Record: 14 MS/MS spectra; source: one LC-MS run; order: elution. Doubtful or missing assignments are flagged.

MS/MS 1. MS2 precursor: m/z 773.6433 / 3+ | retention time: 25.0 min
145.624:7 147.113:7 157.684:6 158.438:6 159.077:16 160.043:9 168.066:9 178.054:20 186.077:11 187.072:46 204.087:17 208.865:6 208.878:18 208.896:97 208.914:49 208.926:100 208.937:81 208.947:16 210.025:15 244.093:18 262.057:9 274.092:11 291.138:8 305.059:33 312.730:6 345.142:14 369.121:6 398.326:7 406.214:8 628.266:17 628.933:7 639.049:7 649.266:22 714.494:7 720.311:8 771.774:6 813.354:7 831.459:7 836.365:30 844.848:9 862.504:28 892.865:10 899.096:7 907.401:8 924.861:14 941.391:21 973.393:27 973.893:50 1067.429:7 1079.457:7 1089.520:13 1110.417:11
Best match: GEGEPC[Carbamidomethyl]GGGAAGGGHC[Carbamidomethyl]APGM[Oxidation]EC[Carbamidomethyl]VK picked at isotope +1 [weak, 50%]; GEGEPC[Carbamidomethyl]GGGAAGGGHC[Carbamidomethyl]AP[Oxidation]GMEC[Carbamidomethyl]VK picked at isotope +1 [weak, 40%]
These differ only in where the modification sits.
Assigned peaks (best match):
147.113,y1
159.077,a2
187.072,b2
244.093,b3
406.214,y3
836.365,y7
844.848,y18++
892.865,y19-CH4SO++
907.401,y8
924.861,y19++
941.391,y20-CH4SO++
973.393,y20++
973.893,y20++ iso1
1067.429,y9

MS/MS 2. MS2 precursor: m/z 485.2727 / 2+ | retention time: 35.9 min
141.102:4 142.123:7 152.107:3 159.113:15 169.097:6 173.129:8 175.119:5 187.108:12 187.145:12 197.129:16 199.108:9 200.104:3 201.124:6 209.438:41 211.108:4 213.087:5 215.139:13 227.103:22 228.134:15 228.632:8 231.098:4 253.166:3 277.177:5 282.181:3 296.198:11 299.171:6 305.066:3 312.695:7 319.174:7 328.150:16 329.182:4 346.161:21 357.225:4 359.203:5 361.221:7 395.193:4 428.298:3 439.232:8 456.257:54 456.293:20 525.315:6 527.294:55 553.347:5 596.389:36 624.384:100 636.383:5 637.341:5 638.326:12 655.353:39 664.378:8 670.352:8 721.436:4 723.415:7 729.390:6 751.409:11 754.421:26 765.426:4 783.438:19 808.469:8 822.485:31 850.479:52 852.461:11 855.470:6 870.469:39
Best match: VSIRPAPET [very strong, 99%]
Assigned peaks:
159.113,a2
169.097,b2-H2O
187.108,b2
231.098,y2-H2O
277.177,b5++
282.181,b3-H2O
312.695,b6++
328.150,y3-H2O
346.161,y3
357.225,internal-SIR
361.221,b7++
395.193,internal-PAPE
428.298,a4
456.293,b4
553.347,b5
596.389,a6
624.384,b6
670.352,y6
721.436,b7
765.426,y7-H2O
783.438,y7
822.485,a8
850.479,b8
852.461,y8-H2O
870.469,y8

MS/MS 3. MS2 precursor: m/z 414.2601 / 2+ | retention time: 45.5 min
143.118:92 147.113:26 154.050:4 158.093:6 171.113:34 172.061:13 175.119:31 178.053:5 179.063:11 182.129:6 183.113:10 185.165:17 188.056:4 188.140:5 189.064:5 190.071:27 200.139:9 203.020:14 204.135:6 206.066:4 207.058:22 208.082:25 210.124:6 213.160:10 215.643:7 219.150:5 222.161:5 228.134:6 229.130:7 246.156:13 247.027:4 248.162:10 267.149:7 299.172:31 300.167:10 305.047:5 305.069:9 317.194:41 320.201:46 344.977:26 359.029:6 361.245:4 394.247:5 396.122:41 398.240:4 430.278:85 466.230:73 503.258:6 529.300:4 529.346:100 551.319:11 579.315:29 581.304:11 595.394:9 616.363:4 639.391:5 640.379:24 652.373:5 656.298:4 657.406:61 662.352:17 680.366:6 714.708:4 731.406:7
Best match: GLQVIAAR [very strong, 99%]
Assigned peaks:
143.118,a2
158.093,y1-NH3
171.113,b2
175.119,y1
185.165,internal-VI-CO
200.139,internal-QV-CO
213.160,internal-VI
215.643,y4++
228.134,internal-QV
229.130,y2-NH3
246.156,y2
299.172,b3
300.167,y3-NH3
317.194,y3
398.240,b4
430.278,y4
529.346,y5
640.379,y6-NH3
657.406,y6

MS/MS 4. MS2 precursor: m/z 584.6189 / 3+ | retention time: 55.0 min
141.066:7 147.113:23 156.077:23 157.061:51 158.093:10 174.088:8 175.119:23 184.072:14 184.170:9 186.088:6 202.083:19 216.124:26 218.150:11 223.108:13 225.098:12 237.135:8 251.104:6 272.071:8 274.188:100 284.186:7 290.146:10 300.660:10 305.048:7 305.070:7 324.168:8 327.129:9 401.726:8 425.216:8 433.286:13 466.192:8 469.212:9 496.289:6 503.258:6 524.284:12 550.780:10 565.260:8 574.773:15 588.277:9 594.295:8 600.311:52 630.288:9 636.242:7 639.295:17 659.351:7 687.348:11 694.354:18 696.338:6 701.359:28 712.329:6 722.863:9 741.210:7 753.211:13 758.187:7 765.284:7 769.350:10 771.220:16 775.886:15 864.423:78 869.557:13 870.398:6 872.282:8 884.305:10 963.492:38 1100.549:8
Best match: [Carbamidomethyl]-GSYSLSHVYTPNDVR [moderate, 70%]
Assigned peaks:
158.093,y1-NH3
174.088,a2
175.119,y1
184.072,b2-H2O
202.083,b2
223.108,internal-SY-CO
225.098,internal-SH
237.135,internal-HV
251.104,internal-SY
274.188,y2
300.660,y5++
324.168,internal-SHV
327.129,internal-PND
425.216,internal-SLSH
503.258,y4
550.780,y9++
565.260,b5
594.295,y10++
600.311,y5
694.354,y12++
701.359,y6
775.886,y13++
864.423,y7
963.492,y8
1100.549,y9

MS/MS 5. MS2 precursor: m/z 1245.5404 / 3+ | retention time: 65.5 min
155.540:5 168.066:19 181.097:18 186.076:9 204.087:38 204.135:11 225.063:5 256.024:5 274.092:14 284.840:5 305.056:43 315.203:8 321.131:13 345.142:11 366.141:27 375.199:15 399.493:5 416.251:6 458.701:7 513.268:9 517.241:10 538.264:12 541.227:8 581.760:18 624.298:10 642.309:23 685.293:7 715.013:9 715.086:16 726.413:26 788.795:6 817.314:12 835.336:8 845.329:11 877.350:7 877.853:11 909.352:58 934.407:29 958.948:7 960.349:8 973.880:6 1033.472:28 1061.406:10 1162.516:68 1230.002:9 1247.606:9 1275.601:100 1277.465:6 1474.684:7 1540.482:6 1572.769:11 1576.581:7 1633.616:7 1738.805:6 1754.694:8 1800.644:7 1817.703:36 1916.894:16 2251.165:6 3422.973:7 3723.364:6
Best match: RC[Carbamidomethyl]SETGGSVVELPTVSQEPSGPSDSETDC[Carbamidomethyl]M[Oxidation]YGNGK picked at isotope +1 [very strong, 99%]
Assigned peaks:
204.135,y2
345.142,internal-SQE
366.141,b7-NH3++
375.199,y4
458.701,b9-H2O++
513.268,internal-PTVSQ
517.241,b10++
538.264,y5
541.227,internal-PSGPSD
581.760,b11++
642.309,internal-PTVSQE
685.293,y6
788.795,y14++
817.314,y15++
835.336,b8
845.329,y7
877.350,y17-CH4SO++
877.853,y17-CH4SO++ iso1
909.352,y17++
934.407,b9
958.948,b18++
960.349,y8
973.880,y18++
1033.472,b10
1061.406,y9
1162.516,b11
1230.002,y23++
1247.606,a12
1275.601,b12
1277.465,y11
1572.769,b15
1576.581,y14
1633.616,y15
1800.644,y17-NH3
1817.703,y17
1916.894,b18

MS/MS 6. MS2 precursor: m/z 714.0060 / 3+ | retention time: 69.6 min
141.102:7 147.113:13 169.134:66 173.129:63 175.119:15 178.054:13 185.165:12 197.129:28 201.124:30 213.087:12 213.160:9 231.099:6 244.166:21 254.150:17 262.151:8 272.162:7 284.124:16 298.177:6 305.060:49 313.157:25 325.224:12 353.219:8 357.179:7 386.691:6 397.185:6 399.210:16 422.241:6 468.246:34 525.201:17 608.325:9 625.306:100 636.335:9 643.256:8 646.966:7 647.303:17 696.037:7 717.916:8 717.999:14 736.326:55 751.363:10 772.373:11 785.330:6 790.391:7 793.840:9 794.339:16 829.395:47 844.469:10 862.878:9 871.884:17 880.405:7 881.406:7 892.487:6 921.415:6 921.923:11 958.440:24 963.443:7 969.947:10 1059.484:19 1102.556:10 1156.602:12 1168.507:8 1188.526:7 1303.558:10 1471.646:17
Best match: SLPVGVDPADETEGFPEHSR picked at isotope +1 [very strong, 99%]
Assigned peaks:
169.134,internal-PV-CO
173.129,a2
175.119,y1
197.129,internal-PV
201.124,b2
213.087,internal-DP
231.099,internal-ET
254.150,internal-PVG
262.151,y2
284.124,internal-DPA
298.177,b3
313.157,y5++
353.219,internal-PVGV
386.691,y6++
399.210,y3
468.246,internal-PVGVD
625.306,y5
643.256,internal-PADETE
646.966,y18+++
647.303,y18+++ iso1
736.326,y13++
772.373,y6
785.330,y14-NH3++
793.840,y14++
794.339,y14++ iso1
829.395,y7
862.878,y16-H2O++
871.884,y16++
921.415,y17++
921.923,y17++ iso1
958.440,y8
969.947,y18++
1059.484,y9
1188.526,y10
1303.558,y11
1471.646,y13

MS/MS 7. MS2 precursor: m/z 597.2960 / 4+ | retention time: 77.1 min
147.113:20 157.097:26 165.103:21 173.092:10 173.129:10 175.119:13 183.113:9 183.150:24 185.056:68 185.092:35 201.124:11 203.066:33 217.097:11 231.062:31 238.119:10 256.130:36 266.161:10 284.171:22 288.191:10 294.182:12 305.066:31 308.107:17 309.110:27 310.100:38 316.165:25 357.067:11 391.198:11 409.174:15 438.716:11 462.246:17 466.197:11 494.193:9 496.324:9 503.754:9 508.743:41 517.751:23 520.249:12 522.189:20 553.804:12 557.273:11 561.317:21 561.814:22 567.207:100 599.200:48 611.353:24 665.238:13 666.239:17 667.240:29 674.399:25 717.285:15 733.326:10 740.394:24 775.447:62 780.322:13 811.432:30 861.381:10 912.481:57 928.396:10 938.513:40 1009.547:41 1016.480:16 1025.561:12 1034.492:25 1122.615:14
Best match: DDPDGLHQLDGTPLTAEDIVHK [strong, 90%]
Assigned peaks:
147.113,y1
203.066,a2
231.062,b2
238.119,internal-GTP-H2O
256.130,internal-GTP
266.161,y2-H2O
284.171,y2
310.100,b3-H2O
496.324,y4
520.249,internal-PDGLH
561.814,y10++
611.353,y5
740.394,y6
811.432,y7
912.481,y8
1025.561,y9
1122.615,y10

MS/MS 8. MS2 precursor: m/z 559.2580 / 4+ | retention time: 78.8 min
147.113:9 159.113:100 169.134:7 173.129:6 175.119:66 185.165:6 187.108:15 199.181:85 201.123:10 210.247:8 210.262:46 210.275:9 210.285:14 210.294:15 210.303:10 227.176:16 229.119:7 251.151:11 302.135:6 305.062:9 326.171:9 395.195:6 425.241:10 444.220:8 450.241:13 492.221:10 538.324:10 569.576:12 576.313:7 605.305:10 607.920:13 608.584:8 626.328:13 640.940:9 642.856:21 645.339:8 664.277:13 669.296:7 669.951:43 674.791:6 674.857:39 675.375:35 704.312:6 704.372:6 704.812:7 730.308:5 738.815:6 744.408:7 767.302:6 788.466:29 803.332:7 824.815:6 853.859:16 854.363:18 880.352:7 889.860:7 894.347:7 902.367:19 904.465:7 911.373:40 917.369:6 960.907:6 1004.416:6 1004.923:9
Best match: not identified

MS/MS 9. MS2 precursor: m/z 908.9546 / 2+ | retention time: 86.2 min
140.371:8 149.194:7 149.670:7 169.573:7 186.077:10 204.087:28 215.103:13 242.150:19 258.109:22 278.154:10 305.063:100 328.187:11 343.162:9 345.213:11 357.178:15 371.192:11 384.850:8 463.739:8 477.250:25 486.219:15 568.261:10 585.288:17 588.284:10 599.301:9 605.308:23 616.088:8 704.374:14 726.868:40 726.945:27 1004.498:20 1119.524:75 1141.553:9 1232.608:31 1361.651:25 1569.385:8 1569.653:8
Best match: VDLQEIN[Deamidated]NWVQAQMK [very strong, 98%]
Assigned peaks:
215.103,b2
242.150,internal-LQ
258.109,internal-QE
278.154,y2
328.187,b3
343.162,internal-IN[Deamidated]N
357.178,internal-DLQ
371.192,internal-LQE
477.250,y4
486.219,internal-DLQE
568.261,b5-NH3
585.288,b5
588.284,y5-NH3
605.308,y5
704.374,y6
1004.498,y8
1119.524,y9
1232.608,y10
1361.651,y11

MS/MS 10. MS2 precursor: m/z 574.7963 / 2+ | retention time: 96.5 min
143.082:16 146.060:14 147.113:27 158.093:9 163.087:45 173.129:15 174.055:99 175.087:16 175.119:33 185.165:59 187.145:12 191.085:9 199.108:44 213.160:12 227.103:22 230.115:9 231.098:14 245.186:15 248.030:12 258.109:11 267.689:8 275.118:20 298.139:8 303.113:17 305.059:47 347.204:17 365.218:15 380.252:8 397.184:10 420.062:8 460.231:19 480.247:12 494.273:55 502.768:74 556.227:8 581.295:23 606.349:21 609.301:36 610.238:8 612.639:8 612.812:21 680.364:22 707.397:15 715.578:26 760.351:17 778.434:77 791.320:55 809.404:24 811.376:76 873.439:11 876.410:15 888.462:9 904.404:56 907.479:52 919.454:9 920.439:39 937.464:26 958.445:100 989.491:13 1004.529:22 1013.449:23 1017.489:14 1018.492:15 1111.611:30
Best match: GSPEATPELLL + a sodium ion in place of a proton (+21.982 Da) (site open) [strong, 90%]
Assigned peaks:
245.186,y2
606.349,y5
707.397,y6
778.434,y7
791.320,b8
876.410,a9
904.404,b9
907.479,y8
989.491,a10
1004.529,y9
1017.489,b10
1018.492,b10 iso1

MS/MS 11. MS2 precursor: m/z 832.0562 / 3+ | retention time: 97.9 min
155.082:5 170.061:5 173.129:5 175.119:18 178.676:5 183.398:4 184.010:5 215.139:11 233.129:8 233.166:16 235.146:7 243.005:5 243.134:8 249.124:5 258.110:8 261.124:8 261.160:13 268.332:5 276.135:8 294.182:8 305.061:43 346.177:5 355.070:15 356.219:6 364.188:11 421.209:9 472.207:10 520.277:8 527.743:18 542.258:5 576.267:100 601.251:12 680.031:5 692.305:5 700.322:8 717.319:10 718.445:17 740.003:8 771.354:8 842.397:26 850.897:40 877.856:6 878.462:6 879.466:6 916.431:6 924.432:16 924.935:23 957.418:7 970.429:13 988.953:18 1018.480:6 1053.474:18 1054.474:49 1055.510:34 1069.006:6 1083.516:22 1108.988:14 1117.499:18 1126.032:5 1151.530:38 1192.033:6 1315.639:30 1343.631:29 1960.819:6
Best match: no peptide assigned

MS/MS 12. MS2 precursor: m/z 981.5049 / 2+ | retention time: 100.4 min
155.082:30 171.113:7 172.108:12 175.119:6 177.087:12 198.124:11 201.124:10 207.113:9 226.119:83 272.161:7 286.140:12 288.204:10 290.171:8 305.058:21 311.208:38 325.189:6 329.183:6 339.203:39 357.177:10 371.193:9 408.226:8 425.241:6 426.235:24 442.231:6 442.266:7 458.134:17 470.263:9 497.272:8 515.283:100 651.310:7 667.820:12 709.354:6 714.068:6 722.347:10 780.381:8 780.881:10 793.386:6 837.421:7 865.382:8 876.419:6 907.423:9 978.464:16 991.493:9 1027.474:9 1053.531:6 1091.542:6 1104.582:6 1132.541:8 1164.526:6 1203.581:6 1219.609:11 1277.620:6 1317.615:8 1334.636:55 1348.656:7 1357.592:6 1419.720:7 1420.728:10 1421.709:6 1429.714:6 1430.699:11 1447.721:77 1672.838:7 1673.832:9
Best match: VADALANAAGHLDDLPGALSA [very strong, 99%]
Assigned peaks:
155.082,internal-PG
171.113,b2
177.087,y2
201.124,internal-LS
226.119,internal-PGA
272.161,y3-H2O
286.140,b3
290.171,y3
329.183,a4
339.203,internal-LPGA
357.177,b4
371.193,internal-ADAL
426.235,internal-PGALS
442.266,a5
470.263,b5
497.272,y6-H2O
515.283,y6
667.820,b14++
709.354,b8-NH3
991.493,b11
1104.582,b12
1219.609,b13
1317.615,b14-NH3
1334.636,b14
1419.720,a15
1420.728,a15 iso1
1421.709,y15
1429.714,b15-H2O
1430.699,b15-NH3
1447.721,b15
1672.838,b18
1673.832,b18 iso1

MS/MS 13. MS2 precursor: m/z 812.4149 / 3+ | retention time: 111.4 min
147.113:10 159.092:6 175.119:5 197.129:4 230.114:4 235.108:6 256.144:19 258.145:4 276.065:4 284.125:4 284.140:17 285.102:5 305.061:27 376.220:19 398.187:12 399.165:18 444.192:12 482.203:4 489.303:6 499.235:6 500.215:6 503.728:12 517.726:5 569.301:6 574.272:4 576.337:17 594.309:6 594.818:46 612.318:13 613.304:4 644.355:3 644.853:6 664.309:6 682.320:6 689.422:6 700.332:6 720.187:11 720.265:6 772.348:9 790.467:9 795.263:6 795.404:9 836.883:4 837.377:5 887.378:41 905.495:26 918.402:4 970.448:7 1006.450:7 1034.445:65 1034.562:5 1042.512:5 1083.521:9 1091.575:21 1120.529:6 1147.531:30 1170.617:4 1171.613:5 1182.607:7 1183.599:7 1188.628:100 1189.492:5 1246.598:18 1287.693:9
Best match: M[Oxidation]HITLC[Carbamidomethyl]DFIVPWDTLSITQK picked at isotope +1 [very strong, 98%]
Assigned peaks:
147.113,y1
159.092,immonium W
197.129,internal-VP
230.114,internal-TQ
256.144,internal-PW-CO
258.145,y2-NH3
276.065,internal-C[Carbamidomethyl]D
284.140,internal-PW
285.102,b2
376.220,y3
398.187,b3
399.165,internal-PWD
444.192,b7++
489.303,y4
499.235,b4
500.215,internal-PWDT
517.726,b8++
574.272,b9++
576.337,y5
594.309,b5-H2O
594.818,y10++
612.318,b5
644.355,y11++
644.853,y11++ iso1
689.422,y6
700.332,internal-PWDTLS
772.348,b6
790.467,y7
887.378,b7
905.495,y8
970.448,b8-CH4SO
1006.450,a8
1034.445,b8
1091.575,y9
1147.531,b9
1170.617,y10-H2O
1171.613,y10-H2O iso1
1182.607,b10-CH4SO
1188.628,y10
1246.598,b10
1287.693,y11

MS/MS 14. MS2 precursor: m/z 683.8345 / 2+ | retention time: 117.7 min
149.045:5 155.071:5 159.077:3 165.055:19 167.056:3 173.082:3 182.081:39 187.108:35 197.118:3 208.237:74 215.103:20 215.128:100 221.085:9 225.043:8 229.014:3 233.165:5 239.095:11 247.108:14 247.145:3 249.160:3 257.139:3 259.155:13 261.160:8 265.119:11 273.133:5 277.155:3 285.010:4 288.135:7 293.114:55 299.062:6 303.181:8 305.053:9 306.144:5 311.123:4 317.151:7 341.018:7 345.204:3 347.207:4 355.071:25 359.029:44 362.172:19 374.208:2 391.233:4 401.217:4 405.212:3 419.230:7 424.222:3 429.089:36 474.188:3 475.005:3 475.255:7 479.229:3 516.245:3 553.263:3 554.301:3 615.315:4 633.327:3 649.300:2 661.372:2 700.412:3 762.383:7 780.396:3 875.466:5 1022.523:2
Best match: DVFLGTFLYEY [very strong, 99%]
Assigned peaks:
182.081,y1
187.108,a2
215.103,b2
288.135,internal-GTF-H2O
293.114,y2-H2O
306.144,internal-GTF
311.123,y2
362.172,b3
419.230,internal-FLGT
424.222,internal-FLY
474.188,y3
475.255,b4
553.263,internal-FLYE
615.315,b6-H2O
633.327,b6
762.383,b7-H2O
780.396,b7
875.466,b8-H2O

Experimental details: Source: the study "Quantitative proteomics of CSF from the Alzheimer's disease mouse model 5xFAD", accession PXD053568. The analysed material came from Mus musculus. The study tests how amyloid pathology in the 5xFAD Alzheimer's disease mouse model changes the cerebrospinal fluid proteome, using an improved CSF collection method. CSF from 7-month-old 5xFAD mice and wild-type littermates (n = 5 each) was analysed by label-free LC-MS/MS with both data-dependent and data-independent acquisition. Proteins were subjected to digestion with trypsin. The measurements used Q Exactive HF as the mass spectrometer and HCD for fragmentation.